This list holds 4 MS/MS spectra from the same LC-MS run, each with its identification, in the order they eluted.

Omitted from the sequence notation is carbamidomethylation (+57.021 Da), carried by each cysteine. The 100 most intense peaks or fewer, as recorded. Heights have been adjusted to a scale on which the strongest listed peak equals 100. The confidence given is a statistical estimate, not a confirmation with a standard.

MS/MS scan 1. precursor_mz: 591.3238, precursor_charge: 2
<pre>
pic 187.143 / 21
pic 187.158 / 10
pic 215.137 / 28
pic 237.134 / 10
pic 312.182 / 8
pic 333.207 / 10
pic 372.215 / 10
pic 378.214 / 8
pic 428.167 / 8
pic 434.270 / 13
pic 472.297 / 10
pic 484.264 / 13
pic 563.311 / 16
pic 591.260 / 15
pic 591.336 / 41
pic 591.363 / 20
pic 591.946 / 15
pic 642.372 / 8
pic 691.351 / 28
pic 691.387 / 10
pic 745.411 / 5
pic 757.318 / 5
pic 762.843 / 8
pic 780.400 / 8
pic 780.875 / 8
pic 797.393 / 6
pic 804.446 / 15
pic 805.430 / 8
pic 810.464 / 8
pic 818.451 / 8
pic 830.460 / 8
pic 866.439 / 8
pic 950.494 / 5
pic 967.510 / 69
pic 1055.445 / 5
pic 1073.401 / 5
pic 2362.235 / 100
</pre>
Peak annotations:
333.207 y3 +SVK
563.311 y5 +ET
691.351 y6 +Q
804.446 y7 +I
967.510 y8 +Y
484.264 y8++
215.137 b2 +TI
950.494 y8-NH3
187.143 a2
Ranking:
* TIYIQETSVK | high, 99%
Order not shown by the fragments: T1-I2, E6-T7, S8-K10

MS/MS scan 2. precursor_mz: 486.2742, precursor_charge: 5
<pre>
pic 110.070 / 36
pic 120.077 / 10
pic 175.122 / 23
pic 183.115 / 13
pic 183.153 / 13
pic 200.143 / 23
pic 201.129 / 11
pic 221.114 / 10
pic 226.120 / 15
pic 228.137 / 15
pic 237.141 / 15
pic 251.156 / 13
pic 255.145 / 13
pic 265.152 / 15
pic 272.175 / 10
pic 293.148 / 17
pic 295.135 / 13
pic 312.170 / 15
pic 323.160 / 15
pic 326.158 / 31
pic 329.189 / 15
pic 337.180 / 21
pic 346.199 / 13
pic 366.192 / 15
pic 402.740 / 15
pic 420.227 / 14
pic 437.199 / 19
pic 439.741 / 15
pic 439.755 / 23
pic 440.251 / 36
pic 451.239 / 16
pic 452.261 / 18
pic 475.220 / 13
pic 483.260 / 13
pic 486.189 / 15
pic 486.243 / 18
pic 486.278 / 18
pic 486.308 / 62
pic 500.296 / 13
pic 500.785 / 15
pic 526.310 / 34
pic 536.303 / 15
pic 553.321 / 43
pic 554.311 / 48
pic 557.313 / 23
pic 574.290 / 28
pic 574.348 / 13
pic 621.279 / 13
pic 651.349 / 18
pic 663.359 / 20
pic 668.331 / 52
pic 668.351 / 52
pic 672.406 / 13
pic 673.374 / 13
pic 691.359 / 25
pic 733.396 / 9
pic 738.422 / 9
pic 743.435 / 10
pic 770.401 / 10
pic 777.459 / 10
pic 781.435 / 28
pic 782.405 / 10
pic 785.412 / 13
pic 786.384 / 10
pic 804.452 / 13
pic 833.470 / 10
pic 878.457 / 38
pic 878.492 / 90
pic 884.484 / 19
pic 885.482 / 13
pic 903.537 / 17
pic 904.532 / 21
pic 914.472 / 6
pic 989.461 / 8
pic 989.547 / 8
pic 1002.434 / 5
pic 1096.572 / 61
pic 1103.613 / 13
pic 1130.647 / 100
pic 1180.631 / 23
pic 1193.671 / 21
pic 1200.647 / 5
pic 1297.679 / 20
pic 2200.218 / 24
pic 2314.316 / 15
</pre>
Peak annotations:
175.122 y1 +R
553.321 y4 +LQH
668.351 y5 +D
781.435 y6 +L
878.492 y7 +P
439.741 y7++
1103.613 y9 +PQ
1200.647 y10 +P
1297.679 y11 +P
663.359 y18+++
2200.218 y20 +VL
228.137 b2 +NL
1130.647 b11
536.303 y4-NH3
326.158 y5-NH3++
557.313 b11-NH3++
200.143 a2
486.278 parent^5
226.120 PGA internal
420.227 PPPQ internal
110.070 imm(H)
Ranking:
* NLVLHTARPGAPPPQPLDLQHR | fairly high, 90%
Order not shown by the fragments: N1-L2, V3-L4, H5-A11, P14-Q15, L19-H21

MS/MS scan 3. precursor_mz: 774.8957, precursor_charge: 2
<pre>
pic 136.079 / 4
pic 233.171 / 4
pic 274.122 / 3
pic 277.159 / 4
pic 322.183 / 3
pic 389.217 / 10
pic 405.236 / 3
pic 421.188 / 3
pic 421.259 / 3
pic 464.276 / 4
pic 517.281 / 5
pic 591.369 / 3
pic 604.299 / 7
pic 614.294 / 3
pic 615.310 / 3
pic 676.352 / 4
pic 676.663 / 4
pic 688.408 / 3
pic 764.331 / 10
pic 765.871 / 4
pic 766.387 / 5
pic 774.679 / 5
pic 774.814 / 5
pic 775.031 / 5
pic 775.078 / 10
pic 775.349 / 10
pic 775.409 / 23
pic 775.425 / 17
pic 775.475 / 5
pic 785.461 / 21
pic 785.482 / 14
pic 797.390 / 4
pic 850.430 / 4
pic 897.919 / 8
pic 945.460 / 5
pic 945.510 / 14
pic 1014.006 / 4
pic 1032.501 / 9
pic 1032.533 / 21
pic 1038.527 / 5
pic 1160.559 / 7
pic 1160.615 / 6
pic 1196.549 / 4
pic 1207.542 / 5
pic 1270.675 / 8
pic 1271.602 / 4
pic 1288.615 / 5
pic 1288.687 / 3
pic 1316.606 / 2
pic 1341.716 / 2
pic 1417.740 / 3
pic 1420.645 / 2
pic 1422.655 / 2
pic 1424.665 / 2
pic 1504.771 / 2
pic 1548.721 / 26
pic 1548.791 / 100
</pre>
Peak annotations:
322.183 y2 +FR
421.259 y3 +V
591.369 y5 +GL
688.408 y6 +P
785.461 y7 +P
945.510 y8 +C
1032.533 y9 +S
389.217 b3 +LFQ
517.281 b4 +Q
604.299 b5 +S
764.331 b6 +C
1271.602 y11-NH3
766.387 parent-NH3++
1548.791 parent
Ranking:
* LFQQSCPPGLVFR | high, 99%
Order not shown by the fragments: L1-Q3, G9-L10, F12-R13

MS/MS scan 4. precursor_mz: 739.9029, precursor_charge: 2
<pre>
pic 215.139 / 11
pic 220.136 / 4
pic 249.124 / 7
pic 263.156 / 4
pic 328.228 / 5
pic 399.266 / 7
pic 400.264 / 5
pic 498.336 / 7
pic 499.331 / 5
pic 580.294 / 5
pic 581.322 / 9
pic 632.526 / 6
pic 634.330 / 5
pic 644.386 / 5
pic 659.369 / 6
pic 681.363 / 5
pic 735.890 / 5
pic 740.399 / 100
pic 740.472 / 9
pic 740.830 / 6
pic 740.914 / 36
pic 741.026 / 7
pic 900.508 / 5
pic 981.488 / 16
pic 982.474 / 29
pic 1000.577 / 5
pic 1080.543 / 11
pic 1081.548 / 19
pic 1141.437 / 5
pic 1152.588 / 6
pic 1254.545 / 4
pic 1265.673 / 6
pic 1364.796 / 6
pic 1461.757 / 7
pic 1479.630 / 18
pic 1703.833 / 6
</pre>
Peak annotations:
681.363 y6
981.488 y9 +GGW
1080.543 y10 +V
215.139 b2 +TL
328.228 b3 +L
399.266 b4 +A
498.336 b5 +V
Ranking:
* TLLAVGGWTFGTQK | fairly high, 90%
Order not shown by the fragments: T1-L2, G6-W8, T9-K14

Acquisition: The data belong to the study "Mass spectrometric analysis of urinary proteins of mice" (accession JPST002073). Biological source: Mus musculus. Recorded for this sample: material: urine. Proteolytic enzyme: trypsin. The peptides were measured on TripleTOF 5600.